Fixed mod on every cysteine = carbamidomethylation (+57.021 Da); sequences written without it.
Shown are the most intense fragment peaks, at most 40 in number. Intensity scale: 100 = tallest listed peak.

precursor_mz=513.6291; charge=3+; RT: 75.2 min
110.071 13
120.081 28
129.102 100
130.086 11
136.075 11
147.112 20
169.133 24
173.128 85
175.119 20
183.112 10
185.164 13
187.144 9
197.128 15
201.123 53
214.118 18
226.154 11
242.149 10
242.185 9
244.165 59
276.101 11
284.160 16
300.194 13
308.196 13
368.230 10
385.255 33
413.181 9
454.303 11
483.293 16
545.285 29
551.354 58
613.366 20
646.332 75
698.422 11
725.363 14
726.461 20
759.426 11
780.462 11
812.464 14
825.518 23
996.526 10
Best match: LKPVSPGTITCPLR
Confidence in the match: highly likely
Modifications: only the fixed ones
Formula: C68H119N19O19S
Mass error: +0.3 ppm
Explained intensity: 23%
Bond coverage: 6 of 13
Source protein: APC membrane recruitment protein 2 (Amer2, Q8CCJ4)
Location: 585-598
Measured neutral mass: 1537.865 Da
Residues the ladder does not order: L1-K2, P3-T8, P12-L13
Identified fragments: 175.119 (y1) | 242.185 (b2) | 284.160 (int PVS) | 368.230 (y3-NH3) | 385.255 (y3) | 545.285 (y4) | 646.332 (y5) | 780.462 (b8) | 996.526 (y9-H2O)

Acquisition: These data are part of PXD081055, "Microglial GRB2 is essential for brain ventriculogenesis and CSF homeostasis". Material from Mus musculus was analysed. Experimental condition: material: whole brain; genotype: microglia-specific Grb2 knockout (Cx3cr1-Cre Grb2 fl/fl); health: hydrocephalus. The proteins were cleaved with trypsin. Spectra were acquired by HCD fragmentation; the instrument was Q Exactive Plus.